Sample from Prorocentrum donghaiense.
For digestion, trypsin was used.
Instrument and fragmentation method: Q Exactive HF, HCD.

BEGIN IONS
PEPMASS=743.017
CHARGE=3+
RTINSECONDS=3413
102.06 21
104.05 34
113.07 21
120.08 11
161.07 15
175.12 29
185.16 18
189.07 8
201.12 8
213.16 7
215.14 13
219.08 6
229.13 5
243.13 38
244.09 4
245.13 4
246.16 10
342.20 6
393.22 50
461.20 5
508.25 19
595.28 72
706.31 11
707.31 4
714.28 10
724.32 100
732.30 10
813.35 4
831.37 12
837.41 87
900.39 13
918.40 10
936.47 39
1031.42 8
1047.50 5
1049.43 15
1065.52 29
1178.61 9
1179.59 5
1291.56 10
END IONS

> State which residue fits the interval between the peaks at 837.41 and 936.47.
It works out to 99.06, which fits valine (V) (residue mass 99.07).

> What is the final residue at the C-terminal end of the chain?
R, that is, arginine.

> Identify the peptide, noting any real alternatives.
GMGGESGGVIGM(ox)LEVIESDFAR
Confidence: 98%

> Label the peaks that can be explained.
724.32 y6, 837.41 y7, 595.28 y5, 393.22 y3, 936.47 y8, 243.13 internal-LE, 104.05 immonium M, 1065.52 y9, 175.12 y1, 102.06 immonium E, 508.25 y4, 185.16 internal-VI-CO, 1049.43 b12, 161.07 a2, 215.14 internal-LE-CO, 706.31 y6-H2O, 120.08 immonium F, 246.16 y2, 732.30 b9, 714.28 b9-H2O, 1291.56 b14, 1178.61 y10, 1031.42 b12-H2O, 189.07 b2, 213.16 internal-VI, 342.20 internal-LEV, 1047.50 y9-H2O, 229.13 y2-NH3, 244.09 internal-GGE